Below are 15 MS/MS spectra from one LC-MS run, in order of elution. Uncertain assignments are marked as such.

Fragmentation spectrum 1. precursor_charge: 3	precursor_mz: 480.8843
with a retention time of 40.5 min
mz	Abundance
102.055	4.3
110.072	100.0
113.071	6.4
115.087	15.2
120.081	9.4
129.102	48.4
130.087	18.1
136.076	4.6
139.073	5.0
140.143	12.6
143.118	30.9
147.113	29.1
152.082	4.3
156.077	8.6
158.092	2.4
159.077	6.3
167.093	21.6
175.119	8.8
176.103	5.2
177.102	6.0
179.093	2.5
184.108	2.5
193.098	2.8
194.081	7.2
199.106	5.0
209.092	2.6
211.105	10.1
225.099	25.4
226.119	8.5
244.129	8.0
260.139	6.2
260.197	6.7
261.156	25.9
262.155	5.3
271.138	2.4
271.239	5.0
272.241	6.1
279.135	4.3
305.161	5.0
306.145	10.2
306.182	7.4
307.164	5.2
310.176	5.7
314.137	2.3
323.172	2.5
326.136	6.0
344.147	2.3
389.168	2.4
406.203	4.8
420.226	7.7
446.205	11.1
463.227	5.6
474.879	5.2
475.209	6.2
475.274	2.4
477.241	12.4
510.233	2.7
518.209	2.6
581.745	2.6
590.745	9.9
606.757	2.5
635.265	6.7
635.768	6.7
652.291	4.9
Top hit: HSHHDKH[Carbamidomethyl]EDNK 0.15 or HSHH[Carbamidomethyl]DKHEDNK 0.15 or anything else 0.70
The fragments leave the site open.
Matched peaks (best match):
y1 +K 147.113
y2 +N 261.156
y10^2 652.291
b2 +HS 225.099
b9^2 590.745
y1-18 129.102
y1-17 130.087
y2-17 244.129
b3-18 344.147
b9-18^2 581.745
precursor-18^3 474.879
precursor-17^3 475.209
immonium E 102.055
immonium H 110.072

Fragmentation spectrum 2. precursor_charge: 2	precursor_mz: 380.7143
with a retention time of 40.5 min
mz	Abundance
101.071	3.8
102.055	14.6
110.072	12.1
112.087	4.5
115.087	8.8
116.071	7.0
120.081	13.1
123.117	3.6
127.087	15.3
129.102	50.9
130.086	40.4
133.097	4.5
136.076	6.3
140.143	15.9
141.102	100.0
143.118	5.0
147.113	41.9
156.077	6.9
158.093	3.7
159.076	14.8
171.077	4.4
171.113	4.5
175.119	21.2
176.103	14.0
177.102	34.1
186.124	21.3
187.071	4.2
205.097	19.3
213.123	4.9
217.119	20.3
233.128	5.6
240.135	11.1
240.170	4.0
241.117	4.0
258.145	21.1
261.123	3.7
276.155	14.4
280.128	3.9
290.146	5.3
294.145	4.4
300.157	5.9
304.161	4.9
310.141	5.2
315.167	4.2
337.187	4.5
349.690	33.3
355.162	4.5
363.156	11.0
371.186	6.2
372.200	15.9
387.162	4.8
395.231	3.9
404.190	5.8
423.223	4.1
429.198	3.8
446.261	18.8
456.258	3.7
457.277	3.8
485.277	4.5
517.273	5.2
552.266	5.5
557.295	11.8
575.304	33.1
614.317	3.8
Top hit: no reliable match

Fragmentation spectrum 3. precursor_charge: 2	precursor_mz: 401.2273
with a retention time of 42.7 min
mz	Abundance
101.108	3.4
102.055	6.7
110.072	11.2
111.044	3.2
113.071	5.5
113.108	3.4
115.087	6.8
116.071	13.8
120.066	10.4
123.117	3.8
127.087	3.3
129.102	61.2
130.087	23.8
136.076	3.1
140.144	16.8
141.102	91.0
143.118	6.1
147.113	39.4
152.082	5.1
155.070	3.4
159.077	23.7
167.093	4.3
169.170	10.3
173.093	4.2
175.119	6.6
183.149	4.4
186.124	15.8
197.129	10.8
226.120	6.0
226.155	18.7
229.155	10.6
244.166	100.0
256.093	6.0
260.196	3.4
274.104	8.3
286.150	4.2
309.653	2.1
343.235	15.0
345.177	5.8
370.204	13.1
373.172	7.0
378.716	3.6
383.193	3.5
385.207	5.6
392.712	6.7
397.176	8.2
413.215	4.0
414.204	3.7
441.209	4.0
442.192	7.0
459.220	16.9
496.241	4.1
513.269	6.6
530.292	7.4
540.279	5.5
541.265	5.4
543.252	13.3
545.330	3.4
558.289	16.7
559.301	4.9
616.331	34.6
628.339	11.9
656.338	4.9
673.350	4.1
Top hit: [Carbamidomethyl]-KGTDVPK 0.70 or anything else 0.30
Matched peaks:
y1 +K 147.113
y2 +P 244.166
y3 +V 343.235
y6 +GTD 616.331
b1 +[Carbamidomethyl]-K 186.124
b4 +GTD 459.220
b5 +V 558.289
y1-18 129.102
y1-17 130.087
y2-18 226.155
b2-17 226.120
b4-18 441.209
b4-17 442.192
b5-18 540.279
b5-17 541.265
a5 530.292
precursor-17^2 392.712
internal GTD-18 256.093
internal GTD 274.104
internal GTDV 373.172
immonium K 101.108

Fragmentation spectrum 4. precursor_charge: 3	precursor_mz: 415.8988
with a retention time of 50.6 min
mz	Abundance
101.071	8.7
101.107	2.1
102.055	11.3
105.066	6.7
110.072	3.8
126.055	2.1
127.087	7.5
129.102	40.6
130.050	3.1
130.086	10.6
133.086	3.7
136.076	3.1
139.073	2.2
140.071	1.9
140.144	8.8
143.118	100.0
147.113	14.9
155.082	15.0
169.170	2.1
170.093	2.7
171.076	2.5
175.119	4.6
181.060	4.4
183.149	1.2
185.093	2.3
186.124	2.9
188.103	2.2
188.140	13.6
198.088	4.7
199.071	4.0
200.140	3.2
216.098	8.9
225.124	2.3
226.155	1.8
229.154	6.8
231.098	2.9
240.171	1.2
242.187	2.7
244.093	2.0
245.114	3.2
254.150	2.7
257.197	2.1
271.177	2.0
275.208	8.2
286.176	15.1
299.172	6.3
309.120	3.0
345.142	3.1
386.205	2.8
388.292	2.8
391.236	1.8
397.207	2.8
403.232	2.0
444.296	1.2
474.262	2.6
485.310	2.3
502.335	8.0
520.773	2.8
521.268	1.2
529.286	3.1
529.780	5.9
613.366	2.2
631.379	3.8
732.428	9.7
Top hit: [Carbamidomethyl]-LQSQTENLKK 0.75 or anything else 0.25
Matched peaks:
y1 +K 147.113
y2 +K 275.208
y3 +L 388.292
y4 +N 502.335
y5 +E 631.379
y6 +T 732.428
y8^2 +SQ 474.262
b2 +[Carbamidomethyl]-LQ 299.172
b3 +S 386.205
y1-18 129.102
y1-17 130.086
y2-18 257.197
y4-17 485.310
y5-18 613.366
y9-18^2 529.286
y9-17^2 529.780
a1 143.118
a2 271.177
internal QS-28 188.103
internal QS-18 198.088
internal QS 216.098
internal TE 231.098
internal LK 242.187
internal EN 244.093
internal TEN 345.142
immonium Q 101.071
immonium K 101.107
immonium E 102.055

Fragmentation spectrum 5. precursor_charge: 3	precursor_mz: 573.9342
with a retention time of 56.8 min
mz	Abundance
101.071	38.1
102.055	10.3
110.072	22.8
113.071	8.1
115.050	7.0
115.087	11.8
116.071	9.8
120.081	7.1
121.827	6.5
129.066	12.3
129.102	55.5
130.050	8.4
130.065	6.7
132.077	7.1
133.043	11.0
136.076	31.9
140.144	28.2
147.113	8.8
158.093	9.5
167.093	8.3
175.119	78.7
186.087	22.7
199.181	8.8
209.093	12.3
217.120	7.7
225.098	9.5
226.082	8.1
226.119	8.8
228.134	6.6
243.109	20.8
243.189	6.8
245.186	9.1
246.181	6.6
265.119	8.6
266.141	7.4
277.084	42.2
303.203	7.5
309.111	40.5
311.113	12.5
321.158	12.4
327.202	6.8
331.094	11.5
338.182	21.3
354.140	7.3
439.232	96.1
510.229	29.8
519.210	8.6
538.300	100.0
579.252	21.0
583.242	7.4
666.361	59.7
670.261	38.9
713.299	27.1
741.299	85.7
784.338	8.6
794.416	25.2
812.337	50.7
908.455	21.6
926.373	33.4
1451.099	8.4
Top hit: [Carbamidomethyl]-IHSDC[Carbamidomethyl]AANQQVTYR 0.70 or anything else 0.30
Matched peaks:
y1 +R 175.119
y2 +Y 338.182
y3 +T 439.232
y4 +V 538.300
y5 +Q 666.361
y6 +Q 794.416
y7 +N 908.455
b4 510.229
b5 +C[Carbamidomethyl] 670.261
b6 +A 741.299
b7 +A 812.337
b8 +N 926.373
y1-17 158.093
y2-17 321.158
b9-17^2 519.210
b10-17^2 583.242
a6 713.299
a7 784.338
internal AN 186.087
internal HS 225.098
internal QV 228.134
internal NQ 243.109
internal TY 265.119
immonium Q 101.071
immonium H 110.072
immonium C(cam) 133.043
immonium Y 136.076

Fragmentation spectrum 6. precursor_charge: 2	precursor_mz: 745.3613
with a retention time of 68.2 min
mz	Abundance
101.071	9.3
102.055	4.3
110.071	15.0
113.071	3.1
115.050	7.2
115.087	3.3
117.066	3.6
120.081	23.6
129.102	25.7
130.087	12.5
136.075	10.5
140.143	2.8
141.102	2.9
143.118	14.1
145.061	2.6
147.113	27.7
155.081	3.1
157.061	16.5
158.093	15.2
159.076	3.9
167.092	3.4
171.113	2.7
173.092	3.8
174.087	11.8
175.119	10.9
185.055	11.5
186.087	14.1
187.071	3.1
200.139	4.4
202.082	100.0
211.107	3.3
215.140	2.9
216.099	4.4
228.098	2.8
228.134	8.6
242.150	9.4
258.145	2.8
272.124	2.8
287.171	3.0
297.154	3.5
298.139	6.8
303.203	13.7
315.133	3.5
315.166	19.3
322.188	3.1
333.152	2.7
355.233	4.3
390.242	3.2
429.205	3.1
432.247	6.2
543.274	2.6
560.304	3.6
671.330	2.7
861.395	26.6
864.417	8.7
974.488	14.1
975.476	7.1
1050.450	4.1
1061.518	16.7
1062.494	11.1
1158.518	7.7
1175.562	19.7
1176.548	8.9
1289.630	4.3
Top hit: SNLNSLD[Carbamidomethyl]EQEGVK 0.40 or SNLNSLDE[Carbamidomethyl]QEGVK 0.35 or anything else 0.25
The fragments leave the site open.
Matched peaks (best match):
y1 +K 147.113
y3 +GV 303.203
y4 +E 432.247
y5 +Q 560.304
y7 +D[Carbamidomethyl]E 861.395
y8 +L 974.488
y9 +S 1061.518
y10 +N 1175.562
b2 +SN 202.082
b3 +L 315.166
b4 +N 429.205
y1-18 129.102
y1-17 130.087
y5-17 543.274
y6-18 671.330
y10-17 1158.518
b2-17 185.055
b3-18 297.154
b3-17 298.139
a2 174.087
a3 287.171
internal EG-28 159.076
internal EG 187.071
internal NL-28 200.139
internal NL 228.134
internal QEG 315.133
immonium Q 101.071
immonium E 102.055

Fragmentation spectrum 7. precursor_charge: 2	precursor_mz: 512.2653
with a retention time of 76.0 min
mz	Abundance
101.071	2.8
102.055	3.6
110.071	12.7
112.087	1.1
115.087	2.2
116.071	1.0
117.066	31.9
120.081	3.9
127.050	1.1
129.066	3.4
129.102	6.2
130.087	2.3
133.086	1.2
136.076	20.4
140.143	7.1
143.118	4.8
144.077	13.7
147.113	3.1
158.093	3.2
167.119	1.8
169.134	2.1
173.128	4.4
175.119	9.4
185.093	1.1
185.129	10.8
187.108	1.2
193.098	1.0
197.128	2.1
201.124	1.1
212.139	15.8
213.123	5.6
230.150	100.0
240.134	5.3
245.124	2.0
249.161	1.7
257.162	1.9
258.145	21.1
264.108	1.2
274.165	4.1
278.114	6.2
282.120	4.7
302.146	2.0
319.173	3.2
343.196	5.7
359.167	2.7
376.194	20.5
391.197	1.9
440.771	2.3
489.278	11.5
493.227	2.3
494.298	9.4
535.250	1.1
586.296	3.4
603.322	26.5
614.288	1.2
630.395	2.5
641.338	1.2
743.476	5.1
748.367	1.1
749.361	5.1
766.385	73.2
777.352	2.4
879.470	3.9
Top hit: [Carbamidomethyl]-SLYNLGGSR 0.85 or anything else 0.15
Matched peaks:
y1 +R 175.119
y3 +GS 319.173
y4 +G 376.194
y5 +L 489.278
y6 +N 603.322
y7 +Y 766.385
y8 +L 879.470
b2 +[Carbamidomethyl]-SL 258.145
b4 +YN 535.250
y1-17 158.093
y2-17 245.124
y3-17 302.146
y4-17 359.167
y6-17 586.296
y7-18 748.367
y7-17 749.361
b2-18 240.134
a1 117.066
a2 230.150
internal YN 278.114
internal LYN 391.197
immonium R-17 112.087
immonium Y 136.076

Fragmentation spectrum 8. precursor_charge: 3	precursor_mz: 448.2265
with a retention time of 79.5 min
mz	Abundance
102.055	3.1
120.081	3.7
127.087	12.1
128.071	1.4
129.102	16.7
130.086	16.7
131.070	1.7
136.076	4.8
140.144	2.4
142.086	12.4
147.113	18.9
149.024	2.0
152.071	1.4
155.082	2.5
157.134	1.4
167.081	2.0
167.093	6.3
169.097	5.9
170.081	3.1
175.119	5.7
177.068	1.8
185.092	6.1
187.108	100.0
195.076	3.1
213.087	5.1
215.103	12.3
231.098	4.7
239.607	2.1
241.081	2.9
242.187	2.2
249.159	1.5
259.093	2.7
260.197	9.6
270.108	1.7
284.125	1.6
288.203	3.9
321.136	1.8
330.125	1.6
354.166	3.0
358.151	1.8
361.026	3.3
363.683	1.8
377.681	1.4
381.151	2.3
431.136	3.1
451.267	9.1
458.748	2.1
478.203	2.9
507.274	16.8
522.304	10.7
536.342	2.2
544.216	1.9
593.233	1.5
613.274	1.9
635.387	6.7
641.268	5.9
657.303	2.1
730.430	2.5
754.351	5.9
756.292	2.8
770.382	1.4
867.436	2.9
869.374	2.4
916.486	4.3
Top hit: DVDPGEH[Carbamidomethyl]YILK 0.70 or anything else 0.30
Matched peaks:
y1 +K 147.113
y2 +L 260.197
y4 +YI 536.342
y5 +H[Carbamidomethyl] 730.430
y7 +GE 916.486
y7^2 458.748
y8^2 +P 507.274
b2 +DV 215.103
b3 +D 330.125
y1-18 129.102
y1-17 130.086
y2-18 242.187
a2 187.108
internal PG-28 127.087
internal PG 155.082
internal DP-28 185.092
internal DP 213.087
internal DPG 270.108
internal PGE 284.125
internal H[Carbamidomethyl]Y 358.151
internal GEH[Carbamidomethyl] 381.151
internal PGEH[Carbamidomethyl] 478.203
internal GEH[Carbamidomethyl]Y 544.216
internal PGEH[Carbamidomethyl]Y 641.268
internal PGEH[Carbamidomethyl]YI 754.351
immonium E 102.055
immonium Y 136.076

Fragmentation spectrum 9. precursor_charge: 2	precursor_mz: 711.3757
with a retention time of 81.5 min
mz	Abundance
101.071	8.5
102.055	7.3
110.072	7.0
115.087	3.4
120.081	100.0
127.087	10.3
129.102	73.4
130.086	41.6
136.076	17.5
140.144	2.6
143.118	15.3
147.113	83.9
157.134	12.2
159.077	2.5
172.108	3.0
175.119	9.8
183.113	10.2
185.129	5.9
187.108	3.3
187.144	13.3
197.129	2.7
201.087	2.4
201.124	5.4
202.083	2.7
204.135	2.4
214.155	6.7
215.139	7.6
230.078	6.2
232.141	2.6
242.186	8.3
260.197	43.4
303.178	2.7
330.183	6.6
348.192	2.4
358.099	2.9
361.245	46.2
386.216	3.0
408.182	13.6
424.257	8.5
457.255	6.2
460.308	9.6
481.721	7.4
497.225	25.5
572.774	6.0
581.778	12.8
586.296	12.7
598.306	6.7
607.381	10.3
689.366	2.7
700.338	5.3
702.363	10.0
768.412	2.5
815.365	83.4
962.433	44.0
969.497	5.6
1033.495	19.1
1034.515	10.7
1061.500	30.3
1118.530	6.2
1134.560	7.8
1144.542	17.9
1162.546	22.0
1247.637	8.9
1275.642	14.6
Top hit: [Carbamidomethyl]-RTAAENDFVTLK 0.30 or anything else 0.70
Matched peaks:
y1 +K 147.113
y2 +L 260.197
y3 +T 361.245
y4 +V 460.308
y5 +F 607.381
b3 +[Carbamidomethyl]-RTA 386.216
b4 +A 457.255
b5 +E 586.296
b6 +N 700.338
b7 +D 815.365
b7^2 408.182
b8 +F 962.433
b8^2 481.721
b9 +V 1061.500
b10 +T 1162.546
b10^2 581.778
b11 +L 1275.642
y1-18 129.102
y1-17 130.086
y2-18 242.186
b10-18 1144.542
b10-18^2 572.774
a10 1134.560
a11 1247.637
precursor-18^2 702.363
internal VT-18 183.113
internal TL-28 187.144
internal TL-18 197.129
internal AE 201.087
internal VT 201.124
internal ND-28 202.083
internal TL 215.139
internal ND 230.078
internal FVT-18 330.183
internal FVT 348.192
immonium E 102.055
immonium F 120.081

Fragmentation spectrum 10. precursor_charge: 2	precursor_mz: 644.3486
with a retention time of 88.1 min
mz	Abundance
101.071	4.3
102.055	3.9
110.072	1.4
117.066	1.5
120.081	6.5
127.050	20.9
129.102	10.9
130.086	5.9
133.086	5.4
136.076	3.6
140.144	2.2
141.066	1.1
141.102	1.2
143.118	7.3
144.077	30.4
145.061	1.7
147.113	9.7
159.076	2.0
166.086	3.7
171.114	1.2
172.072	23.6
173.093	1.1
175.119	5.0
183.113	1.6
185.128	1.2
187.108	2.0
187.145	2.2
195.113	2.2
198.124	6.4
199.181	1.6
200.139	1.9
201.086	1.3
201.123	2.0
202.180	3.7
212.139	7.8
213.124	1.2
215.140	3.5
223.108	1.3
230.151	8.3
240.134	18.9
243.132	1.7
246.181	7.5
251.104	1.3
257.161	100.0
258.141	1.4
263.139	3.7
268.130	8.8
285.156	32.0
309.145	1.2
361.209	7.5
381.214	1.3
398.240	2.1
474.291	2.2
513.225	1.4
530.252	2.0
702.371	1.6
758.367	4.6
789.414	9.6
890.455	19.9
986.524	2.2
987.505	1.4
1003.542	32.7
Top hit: [Carbamidomethyl]-NILTSNNIDVK 0.85 or anything else 0.15
Matched peaks:
y1 +K 147.113
y2 +V 246.181
y3 +D 361.209
y4 +I 474.291
y6 +NN 702.371
y7 +S 789.414
y8 +T 890.455
y9 +L 1003.542
b1 +[Carbamidomethyl]-N 172.072
b2 +I 285.156
b3 +L 398.240
y1-18 129.102
y1-17 130.086
y9-17 986.524
b2-17 268.130
b3-17 381.214
a1 144.077
a2 257.161
internal LT-28 187.145
internal LT 215.140

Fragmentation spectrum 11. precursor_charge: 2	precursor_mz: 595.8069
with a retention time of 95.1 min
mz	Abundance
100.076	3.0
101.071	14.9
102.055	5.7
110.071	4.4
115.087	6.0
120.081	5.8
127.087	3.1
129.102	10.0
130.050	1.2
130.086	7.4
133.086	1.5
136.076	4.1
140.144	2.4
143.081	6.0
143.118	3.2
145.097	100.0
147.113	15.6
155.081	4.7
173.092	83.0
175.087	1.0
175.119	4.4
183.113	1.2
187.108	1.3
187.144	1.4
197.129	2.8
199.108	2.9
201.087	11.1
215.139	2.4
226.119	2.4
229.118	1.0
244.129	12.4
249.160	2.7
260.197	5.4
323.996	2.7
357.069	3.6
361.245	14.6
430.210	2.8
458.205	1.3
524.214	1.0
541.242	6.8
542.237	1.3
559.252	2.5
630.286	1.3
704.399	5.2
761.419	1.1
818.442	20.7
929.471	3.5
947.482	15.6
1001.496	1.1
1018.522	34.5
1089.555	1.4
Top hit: TAAEND[Dehydrated]FVTLK 0.85 or anything else 0.15
Matched peaks:
y1 +K 147.113
y2 +L 260.197
y3 +T 361.245
y6 +D[Dehydrated]FV 704.399
y7 +N 818.442
y8 +E 947.482
y9 +A 1018.522
y10 +A 1089.555
b2 +TA 173.092
b3 +A 244.129
y1-18 129.102
y1-17 130.086
y8-18 929.471
y9-17 1001.496
b2-18 155.081
b3-18 226.119
a2 145.097
internal AA-28 115.087
internal AA 143.081
internal TL-28 187.144
internal TL-18 197.129
internal AE 201.087
internal TL 215.139
internal ND[Dehydrated]FV 458.205
immonium E 102.055
immonium F 120.081

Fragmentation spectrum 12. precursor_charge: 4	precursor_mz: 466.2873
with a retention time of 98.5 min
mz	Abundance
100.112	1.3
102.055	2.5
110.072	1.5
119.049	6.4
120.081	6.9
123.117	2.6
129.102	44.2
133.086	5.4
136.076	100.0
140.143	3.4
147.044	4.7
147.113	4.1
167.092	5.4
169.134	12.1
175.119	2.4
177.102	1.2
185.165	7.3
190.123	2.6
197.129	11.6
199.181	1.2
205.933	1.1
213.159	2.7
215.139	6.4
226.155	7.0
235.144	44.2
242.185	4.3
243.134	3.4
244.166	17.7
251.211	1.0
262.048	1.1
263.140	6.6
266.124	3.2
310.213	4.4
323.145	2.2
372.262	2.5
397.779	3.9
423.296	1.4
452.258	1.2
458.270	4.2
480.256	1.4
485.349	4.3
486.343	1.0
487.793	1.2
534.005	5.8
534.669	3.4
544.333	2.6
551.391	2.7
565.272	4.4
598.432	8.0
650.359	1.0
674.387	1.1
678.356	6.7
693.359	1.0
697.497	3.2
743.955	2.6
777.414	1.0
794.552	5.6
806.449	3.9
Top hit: YVLEAH[Carbamidomethyl]GLKPVILKPK 0.50 or YVLE[Carbamidomethyl]AHGLKPVILKPK 0.15 or anything else 0.35
The fragments leave the site open.
Matched peaks (best match):
y1 +K 147.113
y2 +P 244.166
y3 +K 372.262
y4 +L 485.349
y5 +I 598.432
y6 +V 697.497
y7 +P 794.552
y7^2 397.779
y13^2 743.955
y14^3 +L 534.005
b2 +YV 263.140
y1-18 129.102
y2-18 226.155
a2 235.144
internal PV-28 169.134
internal VL-28 185.165
internal PV 197.129
internal VL 213.159
internal LE-28 215.139
internal LK 242.185
internal LE 243.134
internal AH[Carbamidomethyl] 266.124
internal PVI 310.213
internal AH[Carbamidomethyl]G 323.145
internal PVIL 423.296
internal PVILK 551.391
immonium E 102.055
immonium H 110.072
immonium Y 136.076

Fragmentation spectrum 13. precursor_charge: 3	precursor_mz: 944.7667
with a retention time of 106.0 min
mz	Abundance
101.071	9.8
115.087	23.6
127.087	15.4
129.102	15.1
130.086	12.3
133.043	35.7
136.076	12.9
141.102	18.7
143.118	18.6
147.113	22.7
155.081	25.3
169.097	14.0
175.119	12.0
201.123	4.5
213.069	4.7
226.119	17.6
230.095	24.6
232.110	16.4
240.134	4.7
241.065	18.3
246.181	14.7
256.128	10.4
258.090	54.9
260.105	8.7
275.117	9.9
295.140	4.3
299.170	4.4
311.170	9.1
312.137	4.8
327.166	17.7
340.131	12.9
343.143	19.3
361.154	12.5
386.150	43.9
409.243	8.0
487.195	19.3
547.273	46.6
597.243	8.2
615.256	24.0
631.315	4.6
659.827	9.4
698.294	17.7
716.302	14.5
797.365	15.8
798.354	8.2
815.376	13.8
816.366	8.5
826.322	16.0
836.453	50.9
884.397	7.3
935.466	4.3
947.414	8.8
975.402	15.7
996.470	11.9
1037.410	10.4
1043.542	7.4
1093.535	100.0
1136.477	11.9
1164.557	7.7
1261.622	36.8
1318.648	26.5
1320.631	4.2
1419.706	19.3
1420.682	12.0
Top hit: C[Carbamidomethyl]PVPC[Carbamidomethyl]Q[Ammonia-loss]TQTVC[Carbamidomethyl]VTGPAPC[Carbamidomethyl]PTQTYVK 0.45 or C[Carbamidomethyl]PVPC[Carbamidomethyl]QTQ[Ammonia-loss]TVC[Carbamidomethyl]VTGPAPC[Carbamidomethyl]PTQTYVK 0.10 or anything else 0.45
The fragments leave the site open.
Matched peaks (best match):
y1 +K 147.113
y2 +V 246.181
y3 +Y 409.243
y7 836.453
y9 +PC[Carbamidomethyl] 1093.535
y9^2 547.273
y11 +PA 1261.622
y11^2 631.315
y12 +G 1318.648
y12^2 659.827
y13 +T 1419.706
b2 +C[Carbamidomethyl]P 258.090
b7 826.322
y1-18 129.102
y1-17 130.086
y5-17^2 311.170
b9-18 1037.410
b10-18 1136.477
a1 133.043
a2 230.095
internal GP-28 127.087
internal PA-28 141.102
internal GP 155.081
internal PA 169.097
internal TV 201.123
internal GPA 226.119
internal VC[Carbamidomethyl]-28 232.110
internal TGP 256.128
internal VC[Carbamidomethyl] 260.105
internal PTQ 327.166
internal TVC[Carbamidomethyl]-18 343.143
internal TVC[Carbamidomethyl] 361.154
internal C[Carbamidomethyl]PTQ 487.195
immonium Q 101.071
immonium Y 136.076

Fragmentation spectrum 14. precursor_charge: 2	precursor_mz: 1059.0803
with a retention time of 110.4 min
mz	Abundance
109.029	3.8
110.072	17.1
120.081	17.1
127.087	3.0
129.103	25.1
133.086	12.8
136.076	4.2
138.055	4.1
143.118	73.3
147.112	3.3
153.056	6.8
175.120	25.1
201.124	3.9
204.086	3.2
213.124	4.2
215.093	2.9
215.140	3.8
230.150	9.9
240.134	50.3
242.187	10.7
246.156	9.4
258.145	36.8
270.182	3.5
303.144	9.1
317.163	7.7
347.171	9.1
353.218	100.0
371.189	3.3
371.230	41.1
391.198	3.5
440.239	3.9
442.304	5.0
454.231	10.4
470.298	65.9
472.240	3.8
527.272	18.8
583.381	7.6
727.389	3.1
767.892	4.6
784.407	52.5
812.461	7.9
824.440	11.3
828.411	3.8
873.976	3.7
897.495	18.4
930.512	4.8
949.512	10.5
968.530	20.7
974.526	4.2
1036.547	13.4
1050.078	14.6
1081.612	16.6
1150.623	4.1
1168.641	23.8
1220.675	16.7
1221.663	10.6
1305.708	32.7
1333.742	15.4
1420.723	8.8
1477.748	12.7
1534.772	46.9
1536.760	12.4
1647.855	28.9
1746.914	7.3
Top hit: [Carbamidomethyl]-ISLVLGGDHSLAIGSISGHAR 0.70 or anything else 0.30
Matched peaks:
y1 +R 175.120
y2 +A 246.156
y4 +GH 440.239
y5 +S 527.272
y7 +SI 727.389
y8 +G 784.407
y9 +I 897.495
y10 +A 968.530
y11 +L 1081.612
y12 +S 1168.641
y13 +H 1305.708
y14 +D 1420.723
y15 +G 1477.748
y16 +G 1534.772
y16^2 767.892
y17 +L 1647.855
y17^2 824.440
y18 +V 1746.914
y18^2 873.976
y19^2 +L 930.512
b2 +[Carbamidomethyl]-IS 258.145
b3 +L 371.230
b4 +V 470.298
b5 +L 583.381
b8 +GGD 812.461
b9 +H 949.512
b10 +S 1036.547
b12 +LA 1220.675
b13 +I 1333.742
y12-18 1150.623
b2-18 240.134
b3-18 353.218
a1 143.118
a2 230.150
a4 442.304
precursor-18^2 1050.078
internal SL 201.124
internal VLG 270.182
immonium H 110.072

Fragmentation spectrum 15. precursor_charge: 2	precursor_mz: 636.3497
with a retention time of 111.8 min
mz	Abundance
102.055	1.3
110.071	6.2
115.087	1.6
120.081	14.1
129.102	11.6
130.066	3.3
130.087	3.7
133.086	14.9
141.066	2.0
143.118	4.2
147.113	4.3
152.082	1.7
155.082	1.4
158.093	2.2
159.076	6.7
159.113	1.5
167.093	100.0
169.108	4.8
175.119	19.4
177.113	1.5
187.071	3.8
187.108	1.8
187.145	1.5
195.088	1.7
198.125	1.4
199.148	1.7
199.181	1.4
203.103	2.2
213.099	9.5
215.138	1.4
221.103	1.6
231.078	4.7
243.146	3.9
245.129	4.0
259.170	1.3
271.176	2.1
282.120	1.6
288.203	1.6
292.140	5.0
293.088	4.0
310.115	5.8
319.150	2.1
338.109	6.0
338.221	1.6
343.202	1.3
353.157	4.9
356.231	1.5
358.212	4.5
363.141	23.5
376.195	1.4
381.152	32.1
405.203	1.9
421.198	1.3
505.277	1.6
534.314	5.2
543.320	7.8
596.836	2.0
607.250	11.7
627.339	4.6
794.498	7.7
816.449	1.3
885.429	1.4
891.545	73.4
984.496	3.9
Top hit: ADH[Carbamidomethyl]PFLFVIR 0.75 or anything else 0.25
Matched peaks:
y1 +R 175.119
y2 +I 288.203
y6 794.498
y7 +P 891.545
y8^2 +H[Carbamidomethyl] 543.320
b2 +AD 187.071
b3 +H[Carbamidomethyl] 381.152
b7 885.429
b8 +V 984.496
y1-17 158.093
y2-17 271.176
b3-18 363.141
a2 159.076
a3 353.157
precursor-18^2 627.339
internal PF 245.129
internal DH[Carbamidomethyl]-28 282.120
internal H[Carbamidomethyl]P 292.140
internal DH[Carbamidomethyl] 310.115
internal PFL 358.212
immonium H 110.071
immonium F 120.081

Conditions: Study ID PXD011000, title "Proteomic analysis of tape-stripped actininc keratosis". The sample analysed here came from Homo sapiens. Sample conditions: material: skin stratum corneum (tape strip); clinical group: normal skin. The enzyme used for digestion was trypsin. Data were collected with HCD fragmentation on Q Exactive.